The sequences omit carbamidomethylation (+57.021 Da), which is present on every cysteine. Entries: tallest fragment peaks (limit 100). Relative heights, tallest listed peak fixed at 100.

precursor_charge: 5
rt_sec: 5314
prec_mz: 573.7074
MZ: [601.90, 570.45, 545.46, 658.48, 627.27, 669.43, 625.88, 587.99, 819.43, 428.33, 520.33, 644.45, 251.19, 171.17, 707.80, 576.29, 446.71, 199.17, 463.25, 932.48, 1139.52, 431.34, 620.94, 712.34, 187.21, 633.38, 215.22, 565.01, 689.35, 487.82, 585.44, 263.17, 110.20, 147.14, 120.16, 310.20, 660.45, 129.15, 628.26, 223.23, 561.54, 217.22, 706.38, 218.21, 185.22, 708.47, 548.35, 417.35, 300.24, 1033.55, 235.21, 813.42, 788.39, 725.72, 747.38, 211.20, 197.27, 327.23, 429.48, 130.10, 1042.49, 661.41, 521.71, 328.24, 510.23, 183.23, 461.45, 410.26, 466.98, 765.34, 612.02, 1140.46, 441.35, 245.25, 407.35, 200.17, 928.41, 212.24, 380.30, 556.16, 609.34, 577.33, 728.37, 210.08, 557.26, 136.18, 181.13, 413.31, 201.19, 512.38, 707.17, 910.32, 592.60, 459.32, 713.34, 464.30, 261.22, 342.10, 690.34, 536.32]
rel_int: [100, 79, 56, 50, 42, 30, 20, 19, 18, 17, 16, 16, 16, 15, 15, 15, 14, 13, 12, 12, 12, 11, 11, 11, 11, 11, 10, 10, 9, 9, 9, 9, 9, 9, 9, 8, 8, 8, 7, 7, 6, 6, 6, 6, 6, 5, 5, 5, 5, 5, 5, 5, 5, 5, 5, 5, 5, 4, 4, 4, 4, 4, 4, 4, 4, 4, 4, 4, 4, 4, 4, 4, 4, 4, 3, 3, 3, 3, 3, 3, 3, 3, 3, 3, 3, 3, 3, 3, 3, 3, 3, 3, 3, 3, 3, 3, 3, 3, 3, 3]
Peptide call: HLFNDPHIDLIVIPTPNDTHFPLAK - 99%
Mods: none | Intensity explained: 48% | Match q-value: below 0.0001 | Neutral mass: 2863.501 Da
Ion assignments: 120.16 immonium F, 147.14 y1, 223.23 a2, 251.19 b2, 410.26 y4-H2O, 428.33 y4, 429.48 y4 isotope, 431.34 b7 2+, 446.71 y12 3+, 487.82 b8 2+, 512.38 b4, 545.46 b9 2+, 576.29 b15 3+, 601.90 b10 2+, 620.94 y11 2+, 627.27 b5, 628.26 b5 isotope, 658.48 b11 2+, 660.45 y12-H2O 2+, 669.43 y12 2+, 707.80 b12 2+, 712.34 y6, 713.34 y6 isotope, 813.42 y7, 928.41 y8, 1042.49 y9, 1139.52 y10, 1140.46 y10 isotope

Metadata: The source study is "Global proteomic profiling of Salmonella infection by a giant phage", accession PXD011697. Organism of origin: Salmonella phage SPN3US. Experimental condition: material: cells; medium: M9CA medium with glucose. Protein digestion was performed with trypsin. Instrument: Orbitrap Fusion Lumos. Fragments were measured at unit resolution, so match them within 0.5 m/z.